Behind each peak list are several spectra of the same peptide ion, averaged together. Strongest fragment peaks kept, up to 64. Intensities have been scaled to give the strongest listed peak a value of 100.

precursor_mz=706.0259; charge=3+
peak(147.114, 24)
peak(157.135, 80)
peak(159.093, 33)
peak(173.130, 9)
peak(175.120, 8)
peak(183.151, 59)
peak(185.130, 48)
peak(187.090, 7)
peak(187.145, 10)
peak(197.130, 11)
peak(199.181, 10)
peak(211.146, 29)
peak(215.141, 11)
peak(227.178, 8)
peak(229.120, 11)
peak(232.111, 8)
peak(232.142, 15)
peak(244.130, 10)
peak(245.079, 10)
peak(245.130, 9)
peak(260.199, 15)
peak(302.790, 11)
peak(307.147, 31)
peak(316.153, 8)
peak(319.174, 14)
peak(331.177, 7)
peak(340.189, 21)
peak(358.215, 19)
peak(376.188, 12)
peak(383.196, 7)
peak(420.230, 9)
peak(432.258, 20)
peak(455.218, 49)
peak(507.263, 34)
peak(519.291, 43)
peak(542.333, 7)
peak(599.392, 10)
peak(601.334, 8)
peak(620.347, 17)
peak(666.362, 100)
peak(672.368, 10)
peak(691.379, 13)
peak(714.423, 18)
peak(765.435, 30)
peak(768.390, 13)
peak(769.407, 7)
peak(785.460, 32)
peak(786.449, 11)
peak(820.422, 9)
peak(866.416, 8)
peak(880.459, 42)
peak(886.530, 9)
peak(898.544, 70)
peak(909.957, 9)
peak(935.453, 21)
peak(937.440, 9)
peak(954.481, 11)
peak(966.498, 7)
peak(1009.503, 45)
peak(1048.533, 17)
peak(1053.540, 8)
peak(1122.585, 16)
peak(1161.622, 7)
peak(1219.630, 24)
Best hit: ITVDPN[Deamidated]GAWLLDEAISLC[Carbamidomethyl]K (prob. 99%)
Modified residues: deamidation on N6 and carbamidomethylation on C18 | Elemental formula: C94H150N22O31S | Cleavages seen: 11 of 18 | Protein: Glucarate dehydratase-related protein (gudX, Q46915) | Order not fixed by the main ion series: I1-T2, V3-W9
Annotation:
- 507.26: y4
- 159.09: immonium W
- 307.15: y2
- 147.11: y1
- 935.45: y8
- 620.35: y5
- 1048.53: y9
- 691.38: y6
- 215.14: b2
- 197.13: b2-H2O
- 187.15: a2
- 245.13: y4-H2O²⁺
- 420.23: y3
- 937.44: b9-H2O
- 820.42: y7
- 316.15: internal TVD
- 1161.62: y10

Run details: In terms of species, the sample is from Escherichia coli. Fragmented by HCD.